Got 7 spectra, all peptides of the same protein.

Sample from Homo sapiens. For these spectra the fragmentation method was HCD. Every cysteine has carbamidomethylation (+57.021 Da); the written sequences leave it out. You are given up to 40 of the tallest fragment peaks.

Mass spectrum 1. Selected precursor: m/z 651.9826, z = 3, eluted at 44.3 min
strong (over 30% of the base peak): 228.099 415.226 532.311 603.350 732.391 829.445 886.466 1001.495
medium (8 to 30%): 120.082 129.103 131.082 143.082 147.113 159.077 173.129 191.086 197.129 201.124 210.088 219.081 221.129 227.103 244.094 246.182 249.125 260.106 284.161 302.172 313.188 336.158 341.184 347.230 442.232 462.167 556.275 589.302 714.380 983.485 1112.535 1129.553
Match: GTSLTFSMQDGPEAGQTVK
Estimated confidence: very high
Other candidates: nothing close
What each peak is: 120.082 [imm F], 129.103 [y1-H2O], 131.082 [a2], 147.113 [y1], 159.077 [b2], 173.129 [SL-CO internal], 191.086 [SM-CO internal], 201.124 [SL internal], 219.081 [SM internal], 221.129 [TF-CO internal], 227.103 [PE internal], 228.099 [b3-H2O], 244.094 [QD internal], 246.182 [y2], 249.125 [TF internal], 260.106 [MQ internal], 284.161 [TSL-H2O internal], 302.172 [TSL internal], 336.158 [TFS internal], 341.184 [b4-H2O], 347.230 [y3], 415.226 [y8(2+)], 442.232 [b5-H2O], 462.167 [SMQD internal], 532.311 [y5], 556.275 [y11-H2O(2+)], 589.302 [b6-H2O], 603.350 [y6], 714.380 [y7-H2O], 732.391 [y7], 829.445 [y8], 886.466 [y9], 983.485 [y10-H2O], 1001.495 [y10], 1112.535 [y11-NH3], 1129.553 [y11]

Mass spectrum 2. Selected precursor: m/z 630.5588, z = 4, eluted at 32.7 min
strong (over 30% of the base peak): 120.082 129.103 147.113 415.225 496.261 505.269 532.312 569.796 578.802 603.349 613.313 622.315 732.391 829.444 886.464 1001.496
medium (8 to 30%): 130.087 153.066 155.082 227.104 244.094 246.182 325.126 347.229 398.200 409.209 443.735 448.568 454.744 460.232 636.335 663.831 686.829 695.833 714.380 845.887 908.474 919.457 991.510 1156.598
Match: KHFHGTSLTFSM[Oxidation]QDGPEAGQTVK
Estimated confidence: very high
Other candidates: nothing close
What each peak is: 120.082 [imm F], 129.103 [y1-H2O], 130.087 [y1-NH3], 147.113 [y1], 155.082 [GP internal], 227.104 [PE internal], 244.094 [QD internal], 246.182 [y2], 347.229 [y3], 398.200 [b7(2+)], 415.225 [y8(2+)], 443.735 [y9(2+)], 454.744 [b8(2+)], 496.261 [b9-H2O(2+)], 505.269 [b9(2+)], 532.312 [y5], 569.796 [b10-H2O(2+)], 578.802 [b10(2+)], 603.349 [y6], 613.313 [b11-H2O(2+)], 622.315 [b11(2+)], 686.829 [b12-H2O(2+)], 695.833 [b12(2+)], 714.380 [y7-H2O], 732.391 [y7], 829.444 [y8], 845.887 [b15(2+)], 886.464 [y9], 908.474 [b8], 991.510 [b9-H2O], 1001.496 [y10], 1156.598 [b10]

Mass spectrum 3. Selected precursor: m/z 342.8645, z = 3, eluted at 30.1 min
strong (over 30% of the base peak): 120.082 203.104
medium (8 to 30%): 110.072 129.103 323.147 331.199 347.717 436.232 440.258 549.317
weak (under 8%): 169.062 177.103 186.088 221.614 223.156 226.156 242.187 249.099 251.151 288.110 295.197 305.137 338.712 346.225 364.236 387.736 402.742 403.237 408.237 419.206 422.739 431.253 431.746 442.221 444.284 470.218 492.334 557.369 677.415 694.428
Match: FGQHLIKPS
Estimated confidence: very high
Other candidates: nothing close
What each peak is: 110.072 [imm H], 120.082 [imm F], 177.103 [a2], 186.088 [GQ internal], 203.104 [y2], 223.156 [HL-CO internal], 226.156 [KP internal], 242.187 [IK internal], 251.151 [HL internal], 323.147 [GQH internal], 331.199 [y3], 338.712 [y6-H2O(2+)], 347.717 [y6(2+)], 364.236 [HLI internal], 402.742 [y7-H2O(2+)], 403.237 [y7-NH3(2+)], 431.253 [y8-H2O(2+)], 431.746 [y8-NH3(2+)], 436.232 [GQHL internal], 440.258 [y8(2+)], 442.221 [a4], 444.284 [y4], 470.218 [b4], 492.334 [HLIK internal], 557.369 [y5], 694.428 [y6]

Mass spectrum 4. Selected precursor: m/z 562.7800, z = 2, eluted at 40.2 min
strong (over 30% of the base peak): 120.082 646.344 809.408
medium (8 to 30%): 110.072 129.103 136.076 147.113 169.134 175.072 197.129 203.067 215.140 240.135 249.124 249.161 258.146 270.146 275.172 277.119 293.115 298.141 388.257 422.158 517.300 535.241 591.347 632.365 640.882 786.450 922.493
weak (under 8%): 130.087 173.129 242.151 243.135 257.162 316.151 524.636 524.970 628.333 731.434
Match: DSIYEELQK
Estimated confidence: very high
Other candidates: nothing close
What each peak is: 129.103 [y1-H2O], 130.087 [y1-NH3], 136.076 [imm Y], 147.113 [y1], 175.072 [a2], 203.067 [b2], 215.140 [EL-CO internal], 242.151 [LQ internal], 243.135 [EL internal], 257.162 [y2-H2O], 258.146 [y2-NH3], 275.172 [y2], 293.115 [YE internal], 298.141 [b3-H2O], 316.151 [b3], 388.257 [y3], 422.158 [YEE internal], 517.300 [y4], 535.241 [IYEE internal], 628.333 [y5-H2O], 646.344 [y5], 809.408 [y6], 922.493 [y7]

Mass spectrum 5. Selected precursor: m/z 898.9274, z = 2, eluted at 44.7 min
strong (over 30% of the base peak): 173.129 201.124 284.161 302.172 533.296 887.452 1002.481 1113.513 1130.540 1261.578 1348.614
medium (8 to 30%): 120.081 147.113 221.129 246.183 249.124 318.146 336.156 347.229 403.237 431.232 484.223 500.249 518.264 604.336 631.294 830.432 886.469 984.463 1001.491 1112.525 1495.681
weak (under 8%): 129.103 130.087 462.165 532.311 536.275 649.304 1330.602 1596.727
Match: SLTFSMQDGPEAGQ[Deamidated]TVK
Estimated confidence: very high
Other candidates: nothing close
What each peak is: 120.081 [imm F], 129.103 [y1-H2O], 130.087 [y1-NH3], 147.113 [y1], 173.129 [a2], 201.124 [b2], 221.129 [TF-CO internal], 246.183 [y2], 249.124 [TF internal], 284.161 [b3-H2O], 302.172 [b3], 318.146 [TFS-H2O internal], 336.156 [TFS internal], 347.229 [y3], 431.232 [b4-H2O], 462.165 [SMQD internal], 518.264 [b5-H2O], 533.296 [y5], 536.275 [b5], 604.336 [y6], 631.294 [y12(2+)], 649.304 [b6-H2O], 830.432 [y8], 887.452 [y9], 984.463 [y10-H2O], 1002.481 [y10], 1112.525 [y11-H2O], 1113.513 [y11-NH3], 1130.540 [y11], 1261.578 [y12], 1330.602 [y13-H2O], 1348.614 [y13], 1495.681 [y14], 1596.727 [y15]

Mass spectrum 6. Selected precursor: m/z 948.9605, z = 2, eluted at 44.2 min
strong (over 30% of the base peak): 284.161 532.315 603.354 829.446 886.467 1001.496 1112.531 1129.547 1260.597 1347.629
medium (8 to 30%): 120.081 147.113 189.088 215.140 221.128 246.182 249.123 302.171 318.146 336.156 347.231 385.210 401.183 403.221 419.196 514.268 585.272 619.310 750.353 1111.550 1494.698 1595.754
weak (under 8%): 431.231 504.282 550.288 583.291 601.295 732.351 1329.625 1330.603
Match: TSLTFSMQDGPEAGQTVK
Estimated confidence: very high
Other candidates: nothing close
What each peak is: 120.081 [imm F], 147.113 [y1], 189.088 [b2], 215.140 [LT internal], 221.128 [TF-CO internal], 246.182 [y2], 249.123 [TF internal], 284.161 [b3-H2O], 302.171 [b3], 318.146 [TFS-H2O internal], 336.156 [TFS internal], 347.231 [y3], 385.210 [b4-H2O], 403.221 [b4], 532.315 [y5], 550.288 [b5], 603.354 [y6], 619.310 [b6-H2O], 750.353 [b7-H2O], 829.446 [y8], 886.467 [y9], 1001.496 [y10], 1111.550 [y11-H2O], 1112.531 [y11-NH3], 1129.547 [y11], 1260.597 [y12], 1329.625 [y13-H2O], 1330.603 [y13-NH3], 1347.629 [y13], 1494.698 [y14], 1595.754 [y15]

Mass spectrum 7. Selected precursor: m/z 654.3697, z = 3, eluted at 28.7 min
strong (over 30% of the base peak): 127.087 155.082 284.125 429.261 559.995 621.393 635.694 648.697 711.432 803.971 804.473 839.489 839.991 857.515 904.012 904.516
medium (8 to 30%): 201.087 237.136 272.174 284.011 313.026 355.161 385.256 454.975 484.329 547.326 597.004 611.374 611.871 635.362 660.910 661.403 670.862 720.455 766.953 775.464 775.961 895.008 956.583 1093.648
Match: GPEAGQTVKHVHVHVLPR
Estimated confidence: very high
Other candidates: nothing close
What each peak is: 127.087 [a2], 155.082 [b2], 201.087 [EA internal], 237.136 [HV internal], 272.174 [y2], 284.125 [b3], 355.161 [b4], 385.256 [y3], 429.261 [y7(2+)], 484.329 [y4], 547.326 [y9(2+)], 559.995 [y15(3+)], 611.374 [y10(2+)], 611.871 [y10(2+) isotope], 621.393 [y5], 635.362 [y17(3+)], 635.694 [y17(3+) isotope], 648.697 [p-NH3(3+)], 660.910 [y11(2+)], 670.862 [b13(2+)], 711.432 [y12(2+)], 720.455 [y6], 766.953 [y13-NH3(2+)], 775.464 [y13(2+)], 775.961 [y13(2+) isotope], 803.971 [y14(2+)], 804.473 [y14(2+) isotope], 839.489 [y15(2+)], 839.991 [y15(2+) isotope], 857.515 [y7], 895.008 [y16-H2O(2+)], 904.012 [y16(2+)], 904.516 [y16(2+) isotope], 956.583 [y8], 1093.648 [y9]

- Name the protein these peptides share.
  Bis(5'-adenosyl)-triphosphatase (FHIT, P49789).

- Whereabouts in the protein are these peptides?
  FGQHLIKPS (5-13), KHFHGTSLTFSMQDGPEAGQTVK (71-93), GTSLTFSMQDGPEAGQTVK (75-93), TSLTFSMQDGPEAGQTVK (76-93), SLTFSMQDGPEAGQTVK (77-93), GPEAGQTVKHVHVHVLPR (85-102), DSIYEELQK (111-119).

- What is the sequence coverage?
  The covered part amounts to 50 of 147 residues (34%).